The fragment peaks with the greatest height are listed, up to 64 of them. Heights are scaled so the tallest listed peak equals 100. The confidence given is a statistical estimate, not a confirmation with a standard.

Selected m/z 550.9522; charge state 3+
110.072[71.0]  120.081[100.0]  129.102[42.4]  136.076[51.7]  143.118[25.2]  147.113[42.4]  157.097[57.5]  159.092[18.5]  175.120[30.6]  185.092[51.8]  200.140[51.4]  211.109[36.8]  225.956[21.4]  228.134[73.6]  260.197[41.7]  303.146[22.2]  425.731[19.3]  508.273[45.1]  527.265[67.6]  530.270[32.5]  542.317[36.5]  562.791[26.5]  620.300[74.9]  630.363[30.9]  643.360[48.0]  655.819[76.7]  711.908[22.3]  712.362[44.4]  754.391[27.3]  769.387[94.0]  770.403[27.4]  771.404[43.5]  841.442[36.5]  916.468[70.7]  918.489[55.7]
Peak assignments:
  120.081 Imm-F
  655.819 y11^2
  620.300 y10^2
  228.134 b2
  110.072 Imm-H
  916.468 y7
  527.265 y8^2
  136.076 Imm-Y
  200.140 a2
  712.362 y12^2
  211.109 b2-NH3
  175.120 y1
  562.791 y9^2
Putative peptide: LNIAN[Deamidated]AHFGFNLYR
ID confidence: secure
Calculated monoisotopic mass: 1649.8314 Da | Error: +2.0 ppm | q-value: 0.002 | Protein match: Serpin peptidase inhibitor, clade D (heparin cofactor), member 1 (serpind1, A0A8D3A2H1) | Organism: Scophthalmus maximus | Neutral mass: 1649.835 Da

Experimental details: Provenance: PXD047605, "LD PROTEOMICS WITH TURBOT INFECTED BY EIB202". The sample originates from Scophthalmus maximus. The sample: material: liver lipid droplets; time: 48 hours post-injection; treatment: PBS injection (control). The protease used was trypsin. For these measurements the instrument was Q Exactive HF and fragmentation was done by HCD.